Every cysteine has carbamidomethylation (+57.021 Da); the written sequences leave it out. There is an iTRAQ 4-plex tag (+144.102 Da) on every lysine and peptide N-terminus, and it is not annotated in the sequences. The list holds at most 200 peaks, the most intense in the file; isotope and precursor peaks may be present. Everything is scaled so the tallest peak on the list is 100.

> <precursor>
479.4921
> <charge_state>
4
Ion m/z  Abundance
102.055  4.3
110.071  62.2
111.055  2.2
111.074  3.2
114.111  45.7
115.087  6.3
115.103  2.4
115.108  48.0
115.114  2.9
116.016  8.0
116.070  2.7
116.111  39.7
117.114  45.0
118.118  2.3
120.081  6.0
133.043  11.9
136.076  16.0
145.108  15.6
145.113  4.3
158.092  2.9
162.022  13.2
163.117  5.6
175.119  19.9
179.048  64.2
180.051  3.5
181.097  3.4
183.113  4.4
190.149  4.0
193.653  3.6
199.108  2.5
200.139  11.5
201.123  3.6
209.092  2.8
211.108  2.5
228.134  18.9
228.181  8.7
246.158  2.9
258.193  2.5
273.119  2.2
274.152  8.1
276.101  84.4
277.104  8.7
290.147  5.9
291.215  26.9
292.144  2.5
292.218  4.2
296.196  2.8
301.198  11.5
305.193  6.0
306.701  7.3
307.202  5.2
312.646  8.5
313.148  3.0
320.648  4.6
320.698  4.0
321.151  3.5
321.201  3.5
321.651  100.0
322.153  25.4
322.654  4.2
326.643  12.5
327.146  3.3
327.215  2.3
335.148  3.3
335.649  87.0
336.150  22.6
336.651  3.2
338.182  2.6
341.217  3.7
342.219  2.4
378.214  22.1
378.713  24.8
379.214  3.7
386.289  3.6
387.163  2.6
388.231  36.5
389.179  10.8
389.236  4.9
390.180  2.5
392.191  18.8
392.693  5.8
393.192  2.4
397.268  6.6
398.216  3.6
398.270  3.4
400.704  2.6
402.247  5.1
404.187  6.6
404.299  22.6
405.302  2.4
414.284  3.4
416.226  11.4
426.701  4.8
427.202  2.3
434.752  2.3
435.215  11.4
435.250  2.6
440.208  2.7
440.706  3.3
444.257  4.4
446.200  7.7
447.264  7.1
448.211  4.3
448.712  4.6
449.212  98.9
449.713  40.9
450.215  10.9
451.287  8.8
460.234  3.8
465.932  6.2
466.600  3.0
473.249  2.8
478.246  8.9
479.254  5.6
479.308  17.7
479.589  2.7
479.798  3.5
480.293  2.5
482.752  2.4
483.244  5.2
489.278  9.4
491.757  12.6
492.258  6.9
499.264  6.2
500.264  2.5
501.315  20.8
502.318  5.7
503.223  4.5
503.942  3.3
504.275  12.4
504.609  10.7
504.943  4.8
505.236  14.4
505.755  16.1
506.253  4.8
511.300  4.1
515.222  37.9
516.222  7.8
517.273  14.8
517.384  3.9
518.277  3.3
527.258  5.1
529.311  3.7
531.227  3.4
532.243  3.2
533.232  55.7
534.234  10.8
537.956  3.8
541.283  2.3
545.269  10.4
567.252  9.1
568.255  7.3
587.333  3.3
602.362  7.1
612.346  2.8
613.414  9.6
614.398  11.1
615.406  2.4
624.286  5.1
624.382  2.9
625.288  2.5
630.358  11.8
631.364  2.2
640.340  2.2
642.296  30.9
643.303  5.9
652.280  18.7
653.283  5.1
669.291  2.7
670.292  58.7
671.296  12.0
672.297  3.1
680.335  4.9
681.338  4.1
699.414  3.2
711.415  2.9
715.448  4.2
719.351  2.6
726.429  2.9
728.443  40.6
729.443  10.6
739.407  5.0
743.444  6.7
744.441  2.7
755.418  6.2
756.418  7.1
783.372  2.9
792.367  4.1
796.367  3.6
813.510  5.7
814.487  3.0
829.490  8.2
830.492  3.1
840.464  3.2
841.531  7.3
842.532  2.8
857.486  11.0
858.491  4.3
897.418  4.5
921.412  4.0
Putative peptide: EDGSHINIIKDEPC - confident, 99%
PTMs: only the fixed ones | Chemical formula: C75[13C]6H131N21[15N]2O28S | Theoretical neutral mass: 1913.9397 Da | Explained intensity: 59% | Bonds covered: 13 of 13 | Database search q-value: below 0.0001 | From protein: Serine protease inhibitor Kazal-type 2 (Spink2, Q8BMY7) | Location: 73-86 | Species: Mus musculus | Order not fixed by the main ion series: none
Matched peaks: immonium E = 102.06, immonium H = 110.07, immonium H M+1 = 111.07, tag reporter = 114.11, tag reporter = 115.10, tag reporter = 115.11, tag reporter = 115.11, tag reporter = 116.11, tag reporter = 117.11, tag reporter M+1 = 118.12, immonium C(cam) = 133.04, cleaved tag = 145.11, y(1) = 179.05, y(1) M+1 = 180.05, internal-IN-CO = 200.14, internal-IN = 228.13, a(1) = 246.16, b(1) = 274.15, y(2) = 276.10, y(2) M+1 = 277.10, b(5)-H2O++ = 326.64, b(5)-H2O++ M+1 = 327.15, b(5)++ = 335.65, b(5)++ M+1 = 336.15, b(5)++ M+2 = 336.65, internal-SHI = 338.18, internal-INI = 341.22, internal-IK = 386.29, internal-KD = 388.23, b(2) = 389.18, internal-KD M+1 = 389.24, b(2) M+1 = 390.18, b(6)++ = 392.19, b(6)++ M+1 = 392.69, b(6)++ M+2 = 393.19, b(7)-H2O++ = 440.21, b(3) = 446.20, b(7)++ = 449.21, b(7)++ M+1 = 449.71, b(7)++ M+2 = 450.22, b(10)+++ = 465.93, internal-KDE-H2O = 499.26, internal-KDE-H2O M+1 = 500.26, internal-IKD = 501.32, internal-IKD M+1 = 502.32, b(11)+++ = 504.28, b(11)+++ M+1 = 504.61, b(11)+++ M+2 = 504.94, a(4) = 505.24, b(8)++ = 505.76, b(8)++ M+1 = 506.25, b(4)-H2O = 515.22, b(4)-H2O M+1 = 516.22, internal-KDE = 517.27, internal-KDE M+1 = 518.28, b(4) = 533.23, b(4) M+1 = 534.23, internal-NIIK = 613.41, internal-IIKD = 614.40, internal-IIKD M+1 = 615.41, internal-IKDE = 630.36, internal-IKDE M+1 = 631.36, a(5) = 642.30, a(5) M+1 = 643.30, b(5)-H2O = 652.28, b(5)-H2O M+1 = 653.28, b(5) = 670.29, b(5) M+1 = 671.30, b(5) M+2 = 672.30, b(6) = 783.37, y(5) = 792.37, b(7) = 897.42

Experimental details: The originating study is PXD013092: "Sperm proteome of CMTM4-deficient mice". The sample originates from Mus musculus. Sample conditions: material: sperm; itraq mix: Cmtm4 knockout and wild type. The peptides come from proteins digested with trypsin. Source instrument: Q Exactive.